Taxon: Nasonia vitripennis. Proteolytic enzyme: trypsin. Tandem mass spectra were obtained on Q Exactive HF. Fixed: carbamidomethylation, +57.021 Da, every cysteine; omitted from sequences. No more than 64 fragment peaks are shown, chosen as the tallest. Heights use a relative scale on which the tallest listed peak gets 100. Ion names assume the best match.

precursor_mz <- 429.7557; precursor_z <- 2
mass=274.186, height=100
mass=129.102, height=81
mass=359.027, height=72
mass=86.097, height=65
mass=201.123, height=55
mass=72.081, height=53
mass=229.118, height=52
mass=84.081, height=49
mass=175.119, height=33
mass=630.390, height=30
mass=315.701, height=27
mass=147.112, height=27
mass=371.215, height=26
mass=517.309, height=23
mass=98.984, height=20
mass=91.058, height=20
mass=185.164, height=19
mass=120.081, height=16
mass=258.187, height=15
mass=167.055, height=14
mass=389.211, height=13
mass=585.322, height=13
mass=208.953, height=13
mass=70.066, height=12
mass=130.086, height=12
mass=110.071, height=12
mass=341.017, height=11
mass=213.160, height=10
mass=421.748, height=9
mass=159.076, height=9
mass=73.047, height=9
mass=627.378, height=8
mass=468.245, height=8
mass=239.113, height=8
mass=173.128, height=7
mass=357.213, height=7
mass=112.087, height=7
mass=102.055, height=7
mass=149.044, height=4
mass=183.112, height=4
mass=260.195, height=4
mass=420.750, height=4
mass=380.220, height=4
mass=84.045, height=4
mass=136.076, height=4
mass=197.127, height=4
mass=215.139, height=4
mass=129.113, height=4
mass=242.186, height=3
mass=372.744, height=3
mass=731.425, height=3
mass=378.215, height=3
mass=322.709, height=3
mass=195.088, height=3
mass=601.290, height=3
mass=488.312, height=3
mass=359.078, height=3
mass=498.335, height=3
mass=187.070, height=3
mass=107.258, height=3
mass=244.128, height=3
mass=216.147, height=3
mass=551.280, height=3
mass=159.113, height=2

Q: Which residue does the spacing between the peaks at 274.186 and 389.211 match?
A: For a gap of 115.025, the match is aspartate (D), with residue mass 115.027.

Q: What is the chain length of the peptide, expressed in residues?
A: A total of 7 residues.

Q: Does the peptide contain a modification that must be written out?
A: None to report.

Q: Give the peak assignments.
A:
y1 +R	175.119
y2 +V	274.186
y3 +D	389.211
y4 +K	517.309
y5 +I	630.390
y5++	315.701
y6++ +E	380.220
b2 +VE	229.118
b5 +IKD	585.322
y6-H2O++	371.215
a2	201.123
p-H2O++	420.750
internal IK	242.186
internal KD	244.128
internal IKD	357.213
imm. V	72.081
imm. E-H2O	84.045
imm. K-NH3	84.081
imm. L/I	86.097
imm. E	102.055
imm. R-NH3	112.087
imm. R	129.113

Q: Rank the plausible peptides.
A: VEIKDVR (99%)

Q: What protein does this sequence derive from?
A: Band 7 domain-containing protein (100119576, A0A7M7Q6G9), residues 200 to 206 (other genes whose proteins hold it: 2).